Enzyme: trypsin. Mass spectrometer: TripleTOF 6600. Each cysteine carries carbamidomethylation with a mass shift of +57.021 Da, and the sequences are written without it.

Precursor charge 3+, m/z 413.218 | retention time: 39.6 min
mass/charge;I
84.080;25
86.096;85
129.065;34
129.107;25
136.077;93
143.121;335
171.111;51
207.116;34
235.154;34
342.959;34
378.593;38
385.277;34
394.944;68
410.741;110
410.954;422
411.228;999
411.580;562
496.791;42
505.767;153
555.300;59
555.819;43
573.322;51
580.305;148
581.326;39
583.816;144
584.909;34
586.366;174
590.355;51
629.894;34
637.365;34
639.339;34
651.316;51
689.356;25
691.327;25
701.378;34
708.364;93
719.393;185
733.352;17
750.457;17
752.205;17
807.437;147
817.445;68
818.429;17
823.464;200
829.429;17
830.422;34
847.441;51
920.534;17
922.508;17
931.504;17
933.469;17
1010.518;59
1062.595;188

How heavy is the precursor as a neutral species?
A neutral mass of 1236.632 Da follows from (m/z − 1.00728) × 3.

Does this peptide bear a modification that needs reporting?
The answer is no.

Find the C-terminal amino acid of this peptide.
Residue: lysine (K).

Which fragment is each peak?
  590.355 y5
  719.393 y6 +E
  847.441 y7 +Q
  1010.518 y8 +Y
  505.767 y8(2+)
  555.300 y9(2+) +V
  583.816 y10(2+) +G
  129.065 b2 +AG
  573.322 y5-17
  701.378 y6-18
  829.429 y7-18
  830.422 y7-17
  84.080 immonium K-17
  86.096 immonium L/I
  136.077 immonium Y

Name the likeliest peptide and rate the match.
- AGVYQELDKSK - confident, 99%

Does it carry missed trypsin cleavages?
The number of missed sites is 1: after K9.

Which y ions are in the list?
y5, y6, y7, y8, y9 and y10.